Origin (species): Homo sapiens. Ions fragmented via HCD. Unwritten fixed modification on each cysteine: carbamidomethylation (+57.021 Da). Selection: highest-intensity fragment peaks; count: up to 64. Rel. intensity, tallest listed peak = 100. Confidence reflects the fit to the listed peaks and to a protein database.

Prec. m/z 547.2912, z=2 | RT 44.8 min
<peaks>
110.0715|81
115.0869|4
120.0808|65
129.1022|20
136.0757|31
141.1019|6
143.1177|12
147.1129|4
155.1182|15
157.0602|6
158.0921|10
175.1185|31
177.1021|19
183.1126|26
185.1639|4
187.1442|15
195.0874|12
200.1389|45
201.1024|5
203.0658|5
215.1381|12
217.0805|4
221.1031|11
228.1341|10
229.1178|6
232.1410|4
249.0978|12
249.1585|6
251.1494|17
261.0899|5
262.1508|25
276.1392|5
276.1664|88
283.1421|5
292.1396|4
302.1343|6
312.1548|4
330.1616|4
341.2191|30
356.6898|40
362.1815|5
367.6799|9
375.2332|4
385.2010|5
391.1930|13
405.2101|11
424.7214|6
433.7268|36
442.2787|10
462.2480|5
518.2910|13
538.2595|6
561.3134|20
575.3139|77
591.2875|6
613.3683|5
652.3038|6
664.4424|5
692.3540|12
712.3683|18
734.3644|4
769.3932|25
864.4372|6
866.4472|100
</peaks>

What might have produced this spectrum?
- NLPGHGLETR 0.99

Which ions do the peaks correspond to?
[(110.07, "H immonium"), (158.09, "y1-NH3"), (175.12, "y1"), (195.09, "internal GH"), (200.14, "a2"), (228.13, "b2"), (276.17, "y2"), (292.14, "internal PGH"), (356.69, "y6++"), (385.20, "y7++"), (405.21, "y3"), (424.72, "y8-H2O++"), (433.73, "y8++"), (462.25, "internal PGHGL"), (518.29, "y4"), (575.31, "y5"), (591.29, "internal PGHGLE"), (712.37, "y6"), (769.39, "y7"), (866.45, "y8")]

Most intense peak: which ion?
The annotation at m/z 866.4472 is y8, which stands for the last 8 residues (PGHGLETR), charge 1+.